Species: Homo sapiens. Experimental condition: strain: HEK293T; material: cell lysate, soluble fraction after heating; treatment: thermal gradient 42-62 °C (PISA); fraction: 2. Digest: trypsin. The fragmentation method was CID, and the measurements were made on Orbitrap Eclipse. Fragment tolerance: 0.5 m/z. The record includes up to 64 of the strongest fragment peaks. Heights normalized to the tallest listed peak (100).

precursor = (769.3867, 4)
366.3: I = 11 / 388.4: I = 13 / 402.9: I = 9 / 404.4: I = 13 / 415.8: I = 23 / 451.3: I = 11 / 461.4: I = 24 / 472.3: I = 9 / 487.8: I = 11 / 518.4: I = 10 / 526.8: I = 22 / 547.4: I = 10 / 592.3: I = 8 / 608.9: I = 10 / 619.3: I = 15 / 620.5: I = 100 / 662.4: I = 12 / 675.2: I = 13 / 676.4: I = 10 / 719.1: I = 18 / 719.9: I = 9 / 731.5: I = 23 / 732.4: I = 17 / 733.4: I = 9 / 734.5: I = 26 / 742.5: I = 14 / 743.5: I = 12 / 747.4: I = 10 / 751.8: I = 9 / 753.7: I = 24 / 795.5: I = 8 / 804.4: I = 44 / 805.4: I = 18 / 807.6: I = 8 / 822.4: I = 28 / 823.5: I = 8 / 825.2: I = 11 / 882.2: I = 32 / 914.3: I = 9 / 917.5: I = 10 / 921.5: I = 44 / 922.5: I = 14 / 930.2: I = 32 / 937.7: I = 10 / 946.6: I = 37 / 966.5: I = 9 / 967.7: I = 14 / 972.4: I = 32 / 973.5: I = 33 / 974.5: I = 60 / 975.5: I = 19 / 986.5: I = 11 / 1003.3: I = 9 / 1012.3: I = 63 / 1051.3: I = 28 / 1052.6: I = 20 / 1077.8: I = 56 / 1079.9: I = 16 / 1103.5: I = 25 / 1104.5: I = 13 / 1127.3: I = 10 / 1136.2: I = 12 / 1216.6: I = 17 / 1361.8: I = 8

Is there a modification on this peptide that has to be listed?
Yes, this peptide carries a TMTpro tag on the N-terminus, carbamidomethylation on C5, a TMTpro tag on K11 and carbamidomethylation on C20.

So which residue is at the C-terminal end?
R = arginine.

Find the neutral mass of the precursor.
The expression (m/z − 1.00728) × 4 evaluates to 3073.518 Da.

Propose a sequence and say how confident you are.
[TMTpro]-VNSGC[Carbamidomethyl]VMMENK[TMTpro]LEGIGQFHC[Carbamidomethyl]R
Estimated probability: 99%

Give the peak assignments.
b1: 404.4
y3: 472.3
y8²⁺: 487.8
b2: 518.4
y10²⁺: 608.9
y4: 619.3
b4: 662.4
y5: 747.4
y6: 804.4
y6 13C: 805.4
b5: 822.4
b5 13C: 823.5
y11²⁺: 825.2
y12²⁺: 882.2
y7: 917.5
b6: 921.5
b6 13C: 922.5
b11²⁺: 930.2
y13²⁺: 946.6
y8: 974.5
y8 13C: 975.5
b12²⁺: 986.5
y14²⁺: 1012.3
b13²⁺: 1051.3
b7: 1052.6
y15²⁺: 1077.8
b14²⁺: 1079.9
y9: 1103.5
y9 13C: 1104.5
y16²⁺ or b15-H2O²⁺: 1127.3
b15²⁺: 1136.2
y10: 1216.6
b19-H2O²⁺: 1361.8